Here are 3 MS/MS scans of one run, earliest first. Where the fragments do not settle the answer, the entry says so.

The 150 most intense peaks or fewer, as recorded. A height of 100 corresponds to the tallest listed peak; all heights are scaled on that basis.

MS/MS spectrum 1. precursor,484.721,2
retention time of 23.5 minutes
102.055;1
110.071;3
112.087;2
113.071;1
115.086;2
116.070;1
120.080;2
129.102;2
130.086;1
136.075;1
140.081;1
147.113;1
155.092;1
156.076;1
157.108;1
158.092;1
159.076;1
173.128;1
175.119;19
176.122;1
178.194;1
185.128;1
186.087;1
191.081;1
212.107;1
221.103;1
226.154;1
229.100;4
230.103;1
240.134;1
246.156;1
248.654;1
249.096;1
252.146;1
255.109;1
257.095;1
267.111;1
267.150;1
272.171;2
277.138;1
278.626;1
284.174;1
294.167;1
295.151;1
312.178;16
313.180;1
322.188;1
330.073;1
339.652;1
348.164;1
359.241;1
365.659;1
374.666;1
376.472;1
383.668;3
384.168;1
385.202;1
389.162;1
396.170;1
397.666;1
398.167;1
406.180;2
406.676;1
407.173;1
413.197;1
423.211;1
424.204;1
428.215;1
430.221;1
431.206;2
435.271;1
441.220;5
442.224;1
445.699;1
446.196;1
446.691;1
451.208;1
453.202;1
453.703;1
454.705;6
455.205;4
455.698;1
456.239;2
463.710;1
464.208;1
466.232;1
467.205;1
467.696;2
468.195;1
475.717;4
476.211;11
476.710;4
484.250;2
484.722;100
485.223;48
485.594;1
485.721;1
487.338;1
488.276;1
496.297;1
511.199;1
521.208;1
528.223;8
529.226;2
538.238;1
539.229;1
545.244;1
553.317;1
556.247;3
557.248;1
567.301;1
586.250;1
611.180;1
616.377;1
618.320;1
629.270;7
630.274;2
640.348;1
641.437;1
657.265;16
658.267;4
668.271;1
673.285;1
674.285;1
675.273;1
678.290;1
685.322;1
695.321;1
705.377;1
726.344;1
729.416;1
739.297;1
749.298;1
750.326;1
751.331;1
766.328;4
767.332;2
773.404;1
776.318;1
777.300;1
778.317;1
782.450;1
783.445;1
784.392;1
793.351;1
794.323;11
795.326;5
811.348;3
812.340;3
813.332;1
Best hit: C(pyrocam)LRDEHR
P(correct): 0.70
Close rivals: nothing close
Observed mass: 967.427 Da
Matched peaks:
102.055	imm E
110.071	imm H
112.087	imm R-NH3
157.108	y1-H2O
158.092	y1-NH3
175.119	y1
176.122	y1 iso1
229.100	a2
230.103	a2 iso1
249.096	internal EH-H2O
257.095	b2
267.111	internal EH
278.626	y4^2+
294.167	y2-H2O
295.151	y2-NH3
312.178	y2
313.180	y2 iso1
348.164	y5-NH3^2+
385.202	a3
396.170	b3-NH3
397.666	b6^2+
398.167	b6^2+ iso1
413.197	b3
423.211	y3-H2O
441.220	y3
442.224	y3 iso1
475.717	parent-H2O^2+
476.211	parent-NH3^2+
476.710	parent-NH3^2+ iso1
484.722	parent^2+
485.223	parent^2+ iso1
485.721	parent^2+ iso2
511.199	b4-NH3
528.223	b4
529.226	b4 iso1
538.238	y4-H2O
556.247	y4
557.248	y4 iso1
629.270	a5
630.274	a5 iso1
657.265	b5
658.267	b5 iso1
695.321	y5-NH3
766.328	a6
767.332	a6 iso1
776.318	b6-H2O
777.300	b6-NH3
794.323	b6
795.326	b6 iso1

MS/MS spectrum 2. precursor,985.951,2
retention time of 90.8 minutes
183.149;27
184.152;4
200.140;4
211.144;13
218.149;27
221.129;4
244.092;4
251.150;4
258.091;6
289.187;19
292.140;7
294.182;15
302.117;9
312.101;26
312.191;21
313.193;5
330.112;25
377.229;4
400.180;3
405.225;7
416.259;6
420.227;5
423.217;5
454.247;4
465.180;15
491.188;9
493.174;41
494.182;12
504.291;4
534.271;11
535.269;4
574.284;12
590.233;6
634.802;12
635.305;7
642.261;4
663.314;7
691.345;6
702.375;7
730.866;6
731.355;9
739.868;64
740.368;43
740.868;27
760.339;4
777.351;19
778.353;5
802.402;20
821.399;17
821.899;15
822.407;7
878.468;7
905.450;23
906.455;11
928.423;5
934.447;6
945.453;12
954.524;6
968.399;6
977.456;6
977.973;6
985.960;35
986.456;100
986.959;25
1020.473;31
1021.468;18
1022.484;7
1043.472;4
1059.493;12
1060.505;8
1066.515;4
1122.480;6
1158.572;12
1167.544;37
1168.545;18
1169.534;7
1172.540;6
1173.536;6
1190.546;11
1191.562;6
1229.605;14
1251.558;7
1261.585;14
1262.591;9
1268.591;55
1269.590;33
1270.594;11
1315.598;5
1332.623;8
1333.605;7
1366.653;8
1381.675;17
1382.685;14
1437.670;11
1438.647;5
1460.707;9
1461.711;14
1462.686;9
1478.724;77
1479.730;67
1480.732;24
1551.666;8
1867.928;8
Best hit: C(pyrocam)SVYPLTFDKNENMAAK
P(correct): 0.60
Close rivals: nothing close
Observed mass: 1969.887 Da
Matched peaks:
183.149	internal PL-CO
184.152	internal PL-CO iso1
200.140	y2-H2O
211.144	internal PL
218.149	y2
244.092	internal NE
289.187	y3
294.182	internal PLT-H2O
302.117	a3
312.101	b3-H2O
312.191	internal PLT
313.193	internal PLT iso1
330.112	b3
420.227	y4
465.180	a4
493.174	b4
494.182	b4 iso1
534.271	y5
535.269	y5 iso1
574.284	internal PLTFD
590.233	b5
634.802	y11^2+
635.305	y11^2+ iso1
663.314	y6
691.345	y12^2+
730.866	y13-H2O^2+
731.355	y13-NH3^2+
739.868	y13^2+
740.368	y13^2+ iso1
740.868	y13^2+ iso2
777.351	y7
778.353	y7 iso1
821.399	y14^2+
821.899	y14^2+ iso1
822.407	y14^2+ iso2
905.450	y8
906.455	y8 iso1
1020.473	y9
1021.468	y9 iso1
1167.544	y10
1168.545	y10 iso1
1251.558	y11-NH3
1268.591	y11
1269.590	y11 iso1
1270.594	y11 iso2
1381.675	y12
1382.685	y12 iso1
1460.707	y13-H2O
1461.711	y13-NH3
1478.724	y13
1479.730	y13 iso1
1480.732	y13 iso2
1551.666	b13

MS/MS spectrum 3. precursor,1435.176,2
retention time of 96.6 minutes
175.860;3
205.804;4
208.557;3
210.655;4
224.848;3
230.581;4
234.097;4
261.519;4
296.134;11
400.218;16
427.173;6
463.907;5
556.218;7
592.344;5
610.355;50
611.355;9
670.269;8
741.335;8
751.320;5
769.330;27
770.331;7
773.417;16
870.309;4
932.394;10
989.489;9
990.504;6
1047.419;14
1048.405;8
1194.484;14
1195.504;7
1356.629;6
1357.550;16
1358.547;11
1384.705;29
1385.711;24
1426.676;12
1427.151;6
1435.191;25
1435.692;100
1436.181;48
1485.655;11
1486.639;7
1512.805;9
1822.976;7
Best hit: GTHMENVYDFYKPNLASEYPIVD(-h2o)GK
P(correct): 0.85
Close rivals: nothing close
Elemental formula: C131H189N31O40S
Monoisotopic mass: 2868.3429 Da
Observed mass: 2868.337 Da
Matched peaks:
296.134	b3
400.218	y4
427.173	b4
556.218	b5
592.344	y6-H2O
610.355	y6
611.355	y6 iso1
670.269	b6
741.335	a7
751.320	b7-H2O
769.330	b7
770.331	b7 iso1
773.417	y7
932.394	b8
989.489	y9
1047.419	b9
1194.484	b10
1357.550	b11
1358.547	b11 iso1
1384.705	y13
1385.711	y13 iso1
1426.676	parent-NH3^2+
1485.655	b12
1512.805	y14

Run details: Species sampled: Homo sapiens. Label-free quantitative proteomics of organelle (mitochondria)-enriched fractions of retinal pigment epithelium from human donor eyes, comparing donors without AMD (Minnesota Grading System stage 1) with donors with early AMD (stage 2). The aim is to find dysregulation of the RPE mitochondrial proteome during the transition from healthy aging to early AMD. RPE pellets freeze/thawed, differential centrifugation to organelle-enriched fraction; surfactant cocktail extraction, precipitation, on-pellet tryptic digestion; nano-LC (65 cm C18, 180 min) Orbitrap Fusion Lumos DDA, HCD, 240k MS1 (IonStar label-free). Sample conditions: material: retinal pigment epithelium, organelle-enriched fraction; clinical group: early AMD (Minnesota Grading System stage 2). Digestion was done with trypsin. Instrument of acquisition: Orbitrap Fusion Lumos.